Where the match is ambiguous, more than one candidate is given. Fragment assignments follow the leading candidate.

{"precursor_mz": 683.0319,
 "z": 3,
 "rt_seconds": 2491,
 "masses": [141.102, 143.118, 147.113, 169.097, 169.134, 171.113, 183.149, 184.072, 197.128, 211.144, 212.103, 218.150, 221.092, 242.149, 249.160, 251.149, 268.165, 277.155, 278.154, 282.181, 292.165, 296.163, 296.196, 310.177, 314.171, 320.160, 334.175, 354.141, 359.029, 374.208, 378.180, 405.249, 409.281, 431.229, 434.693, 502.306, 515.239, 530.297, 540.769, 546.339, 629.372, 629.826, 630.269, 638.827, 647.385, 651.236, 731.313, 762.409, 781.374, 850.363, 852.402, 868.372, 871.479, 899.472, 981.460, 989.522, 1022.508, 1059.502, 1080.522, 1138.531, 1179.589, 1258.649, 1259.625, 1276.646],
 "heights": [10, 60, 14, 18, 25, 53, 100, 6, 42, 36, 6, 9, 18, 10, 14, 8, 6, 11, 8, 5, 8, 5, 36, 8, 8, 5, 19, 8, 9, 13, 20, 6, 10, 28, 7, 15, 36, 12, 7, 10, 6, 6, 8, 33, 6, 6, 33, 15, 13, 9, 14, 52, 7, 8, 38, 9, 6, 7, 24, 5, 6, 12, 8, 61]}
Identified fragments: 147.113 y1 +K, 218.150 y2 +A, 378.180 y3 +C(+57.02), 515.239 y4 +H, 630.269 y5 +D, 731.313 y6 +T, 868.372 y7 +H, 434.693 y7 2+, 981.460 y8 +L, 1080.522 y9 +V, 540.769 y9 2+, 1179.589 y10 +V, 1276.646 y11 +P, 638.827 y11 2+, 171.113 b2 +AV, 242.149 b3 +A, 850.363 y7-H2O, 1258.649 y11-H2O, 1259.625 y11-NH3, 629.826 y11-H2O 2+, 143.118 a2, 141.102 internal-AP-CO, 169.097 internal-AP, 169.134 internal-VP-CO, 183.149 internal-PI-CO, 197.128 internal-VP, 211.144 internal-PI, 221.092 internal-YG, 249.160 internal-IY-CO, 251.149 internal-LH, 268.165 internal-VAP, 277.155 internal-IY, 282.181 internal-API, 296.196 internal-VPV, 320.160 internal-YGV, 334.175 internal-IYG, 354.141 internal-HTD, 374.208 internal-PIY, 409.281 internal-PVVL, 431.229 internal-PIYG, 530.297 internal-PIYGV, 546.339 internal-PVVLH, 647.385 internal-PVVLHT
Assignment: AVAPIYGVPVVLHTDHC(+57.02)AK
Confidence: 0.99
Alternative assignments: none in contention
Formula: C93H147N25O25S
Share of listed intensity explained: 84%
Bonds covered: 13 of 18
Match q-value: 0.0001
Protein match: Fructose-bisphosphate aldolase (MMYC01_201349, G0Z837)
Residues: 97-115
Taxon: Madurella mycetomatis
Observed mass: 2046.074 Da
Residues the ladder does not order: A1-V2, P4-V8

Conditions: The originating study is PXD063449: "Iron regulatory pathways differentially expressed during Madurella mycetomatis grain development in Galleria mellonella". The sample was sourced from Madurella mycetomatis. The sample: strain: MM55; material: mycelia; treatment: iron limitation; time: 7 days; medium: iron-deplete yeast nitrogen base with glucose and glutamine, pH 6.5; extract: SDS lysate, FASP tryptic digest. enzyme=trypsin. The instrument was Q Exactive, and the fragmentation method was HCD.